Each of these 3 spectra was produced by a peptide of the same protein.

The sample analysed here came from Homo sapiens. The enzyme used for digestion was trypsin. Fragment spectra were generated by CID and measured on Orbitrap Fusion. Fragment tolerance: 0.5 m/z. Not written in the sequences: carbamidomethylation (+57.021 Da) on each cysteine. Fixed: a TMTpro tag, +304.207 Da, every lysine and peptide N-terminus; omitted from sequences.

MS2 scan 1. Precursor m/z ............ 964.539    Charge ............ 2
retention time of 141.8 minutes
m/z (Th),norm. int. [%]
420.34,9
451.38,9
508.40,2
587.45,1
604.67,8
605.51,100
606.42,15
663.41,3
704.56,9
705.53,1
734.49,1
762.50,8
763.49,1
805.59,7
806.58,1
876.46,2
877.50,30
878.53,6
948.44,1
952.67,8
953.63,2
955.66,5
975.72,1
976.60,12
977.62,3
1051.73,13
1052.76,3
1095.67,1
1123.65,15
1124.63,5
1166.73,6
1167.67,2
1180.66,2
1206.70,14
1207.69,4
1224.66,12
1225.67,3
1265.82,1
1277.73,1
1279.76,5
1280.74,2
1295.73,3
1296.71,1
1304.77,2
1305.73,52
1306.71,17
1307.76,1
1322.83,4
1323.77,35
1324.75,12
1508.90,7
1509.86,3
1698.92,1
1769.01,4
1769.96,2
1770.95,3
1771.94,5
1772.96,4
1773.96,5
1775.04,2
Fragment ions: 605.51 [y3], 1305.73 [b9-H2O], 1323.77 [b9], 877.50 [b5], 1306.71 [b9-H2O iso1], 606.42 [b2], 1123.65 [b7], 1206.70 [b8-H2O], 1051.73 [y7], 976.60 [b6], 1224.66 [b8], 1324.75 [b9 iso1], 420.34 [b1], 704.56 [y4], 451.38 [y1], 952.67 [y6], 762.50 [b4], 805.59 [y5], 1508.90 [y11], 1166.73 [y8], 878.53 [b5 iso1], 955.66 [parent-H2O^2], 1124.63 [b7 iso1], 1322.83 [y10], 663.41 [b3], 1052.76 [y7 iso1], 1225.67 [b8 iso1], 1509.86 [y11 iso1], 977.62 [b6 iso1], 1295.73 [a9], 508.40 [y2], 1304.77 [y10-H2O], 1167.67 [y8 iso1], 953.63 [y6 iso1], 763.49 [b4 iso1], 705.53 [y4 iso1], 806.58 [y5 iso1], 587.45 [y3-H2O]
Putative peptide: DWGVDVFTVPGK
Estimated confidence: 0.99

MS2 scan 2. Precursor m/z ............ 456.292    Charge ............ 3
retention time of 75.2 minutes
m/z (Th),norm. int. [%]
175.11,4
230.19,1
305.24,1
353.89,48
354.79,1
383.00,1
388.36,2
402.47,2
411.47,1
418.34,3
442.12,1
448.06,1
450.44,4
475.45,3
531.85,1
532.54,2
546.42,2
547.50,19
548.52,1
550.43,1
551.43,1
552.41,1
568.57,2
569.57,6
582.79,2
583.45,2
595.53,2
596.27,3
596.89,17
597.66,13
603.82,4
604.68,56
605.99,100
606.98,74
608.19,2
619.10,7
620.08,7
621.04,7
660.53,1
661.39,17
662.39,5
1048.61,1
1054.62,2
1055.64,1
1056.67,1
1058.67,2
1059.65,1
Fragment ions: 353.89 [y3^2], 547.50 [b5^2], 661.39 [b4], 596.89 [b6^2], 662.39 [b4 iso1], 175.11 [y1], 450.44 [parent-H2O^3], 418.34 [b1], 402.47 [y4-H2O^2]
Putative peptide: LGADKVR
Estimated confidence: 0.99

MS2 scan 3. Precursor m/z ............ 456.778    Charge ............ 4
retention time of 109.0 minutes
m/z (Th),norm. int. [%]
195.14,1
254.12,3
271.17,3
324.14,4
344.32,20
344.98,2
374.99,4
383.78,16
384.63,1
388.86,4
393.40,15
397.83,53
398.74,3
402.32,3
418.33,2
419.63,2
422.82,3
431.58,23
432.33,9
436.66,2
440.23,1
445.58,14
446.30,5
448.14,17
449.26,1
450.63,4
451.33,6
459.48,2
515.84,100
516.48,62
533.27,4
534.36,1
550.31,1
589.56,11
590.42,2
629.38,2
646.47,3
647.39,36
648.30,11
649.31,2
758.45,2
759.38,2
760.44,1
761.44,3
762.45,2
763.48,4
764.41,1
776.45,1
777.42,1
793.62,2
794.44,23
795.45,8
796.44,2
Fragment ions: 515.84 [y6^2], 397.83 [b4^2], 647.39 [b3 or y3], 431.58 [y8^3], 794.44 [b4], 344.32 [y6^3], 393.40 [y7^3 or y4-H2O^2], 589.56 [y7^2 or b7^2], 795.45 [b4 iso1], 451.33 [y1], 402.32 [y4^2], 646.47 [y8^2], 459.48 [y5^2]
Putative peptide: LDNFINRPVK
Estimated confidence: 0.99

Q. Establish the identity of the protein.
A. Bifunctional ligase/repressor BirA (birA, P06709, Escherichia coli).

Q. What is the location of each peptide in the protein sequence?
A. DWGVDVFTVPGK (45-56), LGADKVR (164-170), LDNFINRPVK (268-277).

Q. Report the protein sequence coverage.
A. Of the 321 residues in the protein, the peptides cover 29, or 9%.